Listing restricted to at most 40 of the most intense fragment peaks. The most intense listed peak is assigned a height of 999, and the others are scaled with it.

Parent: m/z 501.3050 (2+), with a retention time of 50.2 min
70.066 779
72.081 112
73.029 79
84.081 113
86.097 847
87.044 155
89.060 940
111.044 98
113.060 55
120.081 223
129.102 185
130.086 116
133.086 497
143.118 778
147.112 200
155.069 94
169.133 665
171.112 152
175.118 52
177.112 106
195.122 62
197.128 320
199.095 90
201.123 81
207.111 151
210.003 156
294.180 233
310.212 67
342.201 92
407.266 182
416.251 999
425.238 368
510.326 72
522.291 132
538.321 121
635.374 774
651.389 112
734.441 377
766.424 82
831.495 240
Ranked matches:
  GLPVLDIFK: 0.99
PTMs: none
Calculated mass: 1000.5957 Da
Cleavages seen: 7 of 8
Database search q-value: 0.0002
Order not fixed by the main ion series: G1-L2
Fragment annotation:
70.066,Imm-P
72.081,Imm-V
84.081,Imm-K-NH3
86.097,Imm-L/I
120.081,Imm-F
129.102,y1-H2O
130.086,y1-NH3
143.118,a2
147.112,y1
169.133,int PV-CO
171.112,b2
197.128,int PV
294.180,y2
310.212,int LPV
342.201,int LDI
407.266,y3
416.251,y7 2+
425.238,int PVLD
522.291,y4
538.321,int PVLDI
635.374,y5
734.441,y6
831.495,y7

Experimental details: The origin of the sample is Toxoplasma gondii GT1. Sample details: material: tachyzoites. Enzyme used for proteolysis: trypsin. These spectra were measured on Q Exactive.